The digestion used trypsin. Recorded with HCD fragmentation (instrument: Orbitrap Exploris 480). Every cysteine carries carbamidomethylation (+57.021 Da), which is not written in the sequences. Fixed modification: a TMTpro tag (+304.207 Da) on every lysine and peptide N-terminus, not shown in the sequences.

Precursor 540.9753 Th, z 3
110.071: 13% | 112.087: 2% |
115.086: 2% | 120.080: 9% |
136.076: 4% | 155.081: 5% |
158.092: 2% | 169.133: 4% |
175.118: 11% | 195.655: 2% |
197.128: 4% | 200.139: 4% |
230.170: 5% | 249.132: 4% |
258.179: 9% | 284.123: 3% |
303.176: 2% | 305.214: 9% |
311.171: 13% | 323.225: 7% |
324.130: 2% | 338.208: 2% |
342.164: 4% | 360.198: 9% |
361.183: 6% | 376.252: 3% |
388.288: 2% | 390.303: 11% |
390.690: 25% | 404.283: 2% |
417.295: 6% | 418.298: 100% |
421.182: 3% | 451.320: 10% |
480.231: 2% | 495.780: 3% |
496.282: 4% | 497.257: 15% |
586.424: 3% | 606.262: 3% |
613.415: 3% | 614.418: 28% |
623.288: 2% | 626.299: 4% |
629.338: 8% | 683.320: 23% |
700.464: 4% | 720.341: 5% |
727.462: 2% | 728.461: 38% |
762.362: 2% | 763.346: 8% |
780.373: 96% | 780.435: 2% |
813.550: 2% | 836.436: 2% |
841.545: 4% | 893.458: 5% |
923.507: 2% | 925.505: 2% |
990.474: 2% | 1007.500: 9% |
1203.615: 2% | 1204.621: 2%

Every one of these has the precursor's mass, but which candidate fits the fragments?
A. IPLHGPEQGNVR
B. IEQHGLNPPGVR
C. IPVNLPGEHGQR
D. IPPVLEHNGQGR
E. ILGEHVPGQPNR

The peptide is IPVNLPGEHGQR (C). The number of matched b and y ions is 3 for A, 3 for B, 17 for C, 4 for D and 3 for E.

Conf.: high
Ions assigned: immonium H at 110.07 | immonium R-NH3 at 112.09 | PG internal at 155.08 | y1-NH3 at 158.09 | PV-CO internal at 169.13 | y1 at 175.12 | PV internal at 197.13 | y4++ at 249.13 | PGE internal at 284.12 | y2 at 303.18 | tag ion at 305.21 | PVN internal at 311.17 | GEH internal at 324.13 | y6++ at 342.16 | y3 at 360.20 | a1 at 390.30 | y7++ at 390.69 | b1 at 418.30 | PGEH internal at 421.18 | y4-NH3 at 480.23 | y4 at 497.26 | a3 at 586.42 | PGEHGQ internal at 606.26 | b3 at 614.42 | y5 at 626.30 | y6 at 683.32 | a4 at 700.46 | b4 at 728.46 | y7-H2O at 762.36 | y7-NH3 at 763.35 | y7 at 780.37 | a5 at 813.55 | b5 at 841.55 | y8 at 893.46 | y9-NH3 at 990.47 | y9 at 1007.50 | y11 at 1203.62 | y11 isotope at 1204.62